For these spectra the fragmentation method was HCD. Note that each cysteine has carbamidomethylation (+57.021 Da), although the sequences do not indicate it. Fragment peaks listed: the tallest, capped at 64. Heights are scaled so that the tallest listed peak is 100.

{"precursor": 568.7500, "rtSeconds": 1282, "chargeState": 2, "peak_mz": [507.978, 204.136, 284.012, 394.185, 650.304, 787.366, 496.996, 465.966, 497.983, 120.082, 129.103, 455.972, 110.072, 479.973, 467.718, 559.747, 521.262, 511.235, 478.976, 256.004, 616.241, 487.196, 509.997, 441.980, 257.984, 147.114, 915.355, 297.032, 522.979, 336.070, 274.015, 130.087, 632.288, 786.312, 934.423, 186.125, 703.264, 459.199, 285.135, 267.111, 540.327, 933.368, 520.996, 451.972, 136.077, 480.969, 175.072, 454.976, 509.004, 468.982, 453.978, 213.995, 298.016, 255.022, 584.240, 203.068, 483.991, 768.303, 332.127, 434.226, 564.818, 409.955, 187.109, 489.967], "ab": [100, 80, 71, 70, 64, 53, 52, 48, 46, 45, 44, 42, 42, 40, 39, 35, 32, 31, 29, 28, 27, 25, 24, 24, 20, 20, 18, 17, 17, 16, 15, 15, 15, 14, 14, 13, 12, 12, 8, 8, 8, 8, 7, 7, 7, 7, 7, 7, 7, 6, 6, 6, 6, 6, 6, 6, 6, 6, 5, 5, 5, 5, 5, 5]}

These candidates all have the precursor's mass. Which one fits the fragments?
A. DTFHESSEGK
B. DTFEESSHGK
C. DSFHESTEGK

C

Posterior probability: 0.99
Labelled peaks: y1 at 147.114; y2 at 204.136; y4 at 434.226; y5 at 521.262; y6 at 650.304; y7 at 787.366; y7++ at 394.185; y8 at 934.423; y8++ at 467.718; y9++ at 511.235; b2 at 203.068; b4 at 487.196; b5 at 616.241; b6 at 703.264; b8 at 933.368; y1-H2O at 129.103; y1-NH3 at 130.087; y2-H2O at 186.125; y2-NH3 at 187.109; y6-H2O at 632.288; b3-H2O at 332.127; b7-H2O at 786.312; b8-H2O at 915.355; a2 at 175.072; a4 at 459.199; prec-H2O++ at 559.747; internal HE at 267.111; internal FH at 285.135; imm. H at 110.072; imm. F at 120.082